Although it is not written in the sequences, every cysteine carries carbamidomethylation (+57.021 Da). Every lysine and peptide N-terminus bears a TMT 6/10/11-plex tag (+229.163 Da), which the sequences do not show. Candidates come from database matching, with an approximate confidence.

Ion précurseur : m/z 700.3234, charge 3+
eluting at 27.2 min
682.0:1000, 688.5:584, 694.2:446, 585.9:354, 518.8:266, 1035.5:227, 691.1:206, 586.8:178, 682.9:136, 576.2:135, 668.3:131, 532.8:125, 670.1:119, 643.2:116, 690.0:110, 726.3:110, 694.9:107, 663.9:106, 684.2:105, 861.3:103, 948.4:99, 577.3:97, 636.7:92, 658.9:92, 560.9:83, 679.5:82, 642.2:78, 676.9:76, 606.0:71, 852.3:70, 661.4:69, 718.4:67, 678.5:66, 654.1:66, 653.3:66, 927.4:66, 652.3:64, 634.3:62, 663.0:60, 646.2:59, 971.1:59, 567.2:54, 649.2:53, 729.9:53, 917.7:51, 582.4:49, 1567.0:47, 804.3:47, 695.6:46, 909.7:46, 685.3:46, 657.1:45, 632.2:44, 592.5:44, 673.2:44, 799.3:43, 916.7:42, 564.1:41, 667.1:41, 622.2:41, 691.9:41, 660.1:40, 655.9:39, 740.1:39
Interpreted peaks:
mz,ion
532.8,b9++
576.2,b10++
582.4,b3
658.9,y13++
694.2,prec-H2O+++
726.3,b5
729.9,b13++
804.3,y7
861.3,y8
927.4,b8
948.4,y9
1035.5,y10
Top hit: SQHGSGSGHSSGYGQHGSR (99%)
Modifications: only the fixed ones | Molecular formula: C81[13C]4H128N31[15N]O31 | Calculated mass: 2097.9528 Da | Explained intensity: 21% | Cleavages seen: 9 of 18 | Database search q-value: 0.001 | From protein: Hornerin (HRNR, Q86YZ3) | Measured neutral mass: 2097.948 Da | Cleavage: one end was not made by the enzyme | Residues the ladder does not order: S1-H3, G4-S5, S7-G8, G14-R19

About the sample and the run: The sample derives from Rattus norvegicus. Sample conditions: strain: Han Wistar (RjHan:WI); time: 12 weeks on diet; diet: CDAA and CSAA animals mixed in one TMT plex. Enzymatic digestion was performed using trypsin. The measurements used Orbitrap Fusion Lumos as the mass spectrometer and CID for fragmentation. Low-resolution MS/MS; allow 0.5 m/z on fragment masses.